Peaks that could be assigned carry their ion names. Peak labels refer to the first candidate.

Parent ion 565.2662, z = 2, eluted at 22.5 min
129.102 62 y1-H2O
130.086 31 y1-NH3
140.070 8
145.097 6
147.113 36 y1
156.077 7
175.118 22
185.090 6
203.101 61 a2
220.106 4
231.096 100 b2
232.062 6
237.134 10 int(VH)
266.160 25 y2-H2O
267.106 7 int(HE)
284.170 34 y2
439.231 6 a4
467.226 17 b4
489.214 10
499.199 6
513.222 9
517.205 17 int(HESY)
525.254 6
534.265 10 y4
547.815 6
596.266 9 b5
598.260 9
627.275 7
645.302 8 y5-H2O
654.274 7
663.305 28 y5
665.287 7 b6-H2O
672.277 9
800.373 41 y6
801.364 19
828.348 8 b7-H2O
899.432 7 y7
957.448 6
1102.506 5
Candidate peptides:
- TEVHESYHK	0.99
PTMs: none | Calculated mass: 1128.5200 Da | Mass error: -1.9 ppm | Explained intensity: 77% | Bonds covered: 6 of 8 | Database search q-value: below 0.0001 | Species: Rattus norvegicus | Precursor neutral mass: 1128.518 Da | Order not fixed by the main ion series: T1-E2, S6-Y7

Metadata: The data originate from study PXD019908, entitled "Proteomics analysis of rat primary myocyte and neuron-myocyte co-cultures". Species: Rattus norvegicus. Peptides were generated by digestion with trypsin. Which instrument? Q Exactive.